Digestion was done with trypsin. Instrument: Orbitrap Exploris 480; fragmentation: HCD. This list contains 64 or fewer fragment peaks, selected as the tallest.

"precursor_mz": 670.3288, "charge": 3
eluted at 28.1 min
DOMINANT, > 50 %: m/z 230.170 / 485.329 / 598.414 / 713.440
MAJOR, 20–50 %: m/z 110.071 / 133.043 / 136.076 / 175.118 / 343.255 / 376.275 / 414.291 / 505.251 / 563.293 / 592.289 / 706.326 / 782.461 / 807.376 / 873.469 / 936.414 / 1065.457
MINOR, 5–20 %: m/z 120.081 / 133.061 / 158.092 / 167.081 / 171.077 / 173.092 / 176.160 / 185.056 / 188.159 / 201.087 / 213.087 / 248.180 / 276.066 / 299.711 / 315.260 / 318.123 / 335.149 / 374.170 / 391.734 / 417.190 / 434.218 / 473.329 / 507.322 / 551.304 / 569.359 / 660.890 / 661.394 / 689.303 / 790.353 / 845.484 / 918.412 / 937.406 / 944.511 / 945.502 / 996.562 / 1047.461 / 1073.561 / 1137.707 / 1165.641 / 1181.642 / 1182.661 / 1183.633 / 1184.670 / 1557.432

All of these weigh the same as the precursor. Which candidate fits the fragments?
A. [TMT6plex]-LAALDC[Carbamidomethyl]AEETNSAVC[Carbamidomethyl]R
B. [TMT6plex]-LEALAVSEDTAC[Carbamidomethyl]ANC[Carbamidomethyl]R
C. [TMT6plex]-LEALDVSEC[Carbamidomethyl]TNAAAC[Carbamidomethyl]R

A fits best.

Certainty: very strong
Assignments:
133.043: immonium C(cam)
158.092: y1-17
173.092: internal-AE-28
175.118: y1
201.087: internal-AE
230.170: whole tag
276.066: internal-DC[Carbamidomethyl]
315.260: a1
318.123: y2-17
335.149: y2
343.255: b1
374.170: internal-TNSA
414.291: b2
417.190: y3-17
434.218: y3
485.329: b3
505.251: y4
592.289: y5
598.414: b4
689.303: y6-17
706.326: y6
713.440: b5
790.353: y7-17
807.376: y7
873.469: b6
918.412: y8-18
936.414: y8
944.511: b7
1047.461: y9-18
1065.457: y9
1073.561: b8